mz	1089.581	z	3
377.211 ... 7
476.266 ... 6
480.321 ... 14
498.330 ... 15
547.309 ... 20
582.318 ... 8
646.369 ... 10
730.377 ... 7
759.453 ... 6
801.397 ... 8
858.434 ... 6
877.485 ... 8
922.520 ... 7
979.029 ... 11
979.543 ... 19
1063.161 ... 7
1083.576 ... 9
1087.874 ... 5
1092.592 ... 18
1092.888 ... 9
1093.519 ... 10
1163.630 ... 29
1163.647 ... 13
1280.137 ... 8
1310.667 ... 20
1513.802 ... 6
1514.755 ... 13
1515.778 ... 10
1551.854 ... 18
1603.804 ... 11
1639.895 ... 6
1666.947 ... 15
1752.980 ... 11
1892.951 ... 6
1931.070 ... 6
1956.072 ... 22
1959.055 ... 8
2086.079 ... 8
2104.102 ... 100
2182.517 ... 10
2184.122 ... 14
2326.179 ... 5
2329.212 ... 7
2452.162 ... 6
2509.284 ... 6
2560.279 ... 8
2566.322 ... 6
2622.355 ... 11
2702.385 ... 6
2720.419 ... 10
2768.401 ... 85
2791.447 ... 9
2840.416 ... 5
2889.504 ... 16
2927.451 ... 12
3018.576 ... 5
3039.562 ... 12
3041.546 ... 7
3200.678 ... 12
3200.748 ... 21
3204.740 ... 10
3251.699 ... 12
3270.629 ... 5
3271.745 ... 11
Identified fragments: y3 377.211, y4 476.266, b5-18 480.321, b5 498.330, y5 547.309, y11^2 582.318, y6 646.369, y7 759.453, y15^2 801.397, y8 922.520, b19^2 979.029, prec-18^3 1083.576, y11 1163.630, y24^2 1280.137, y12 1310.667, y14 1514.755, b17 1752.980, b20-18 2086.079, b20 2104.102, b21-17 2184.122, b26-18 2702.385, b26 2720.419, b27 2791.447, y27 2840.416, y28 2927.451
Putative IDs:
* LILSAPLGSNKTEIN(+0.98)LSGFM(+15.99)PGSYIVAVETK (45%)
* LILSAPLGSN(+0.98)KTEINLSGFM(+15.99)PGSYIVAVETK (25%)
The site of the modification is ambiguous.
Observed mass: 3265.721 Da

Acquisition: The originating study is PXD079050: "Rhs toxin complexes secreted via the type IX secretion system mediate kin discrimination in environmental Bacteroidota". Material from Chryseobacterium nematophagum was analysed. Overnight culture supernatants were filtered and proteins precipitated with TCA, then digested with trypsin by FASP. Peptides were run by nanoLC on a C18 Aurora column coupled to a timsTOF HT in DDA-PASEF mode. Recorded for this sample: material: culture supernatant (secreted proteins); genotype: wild type; time: overnight culture; extract: TCA precipitation. Cleavage enzyme: trypsin. Instrument: timsTOF HT.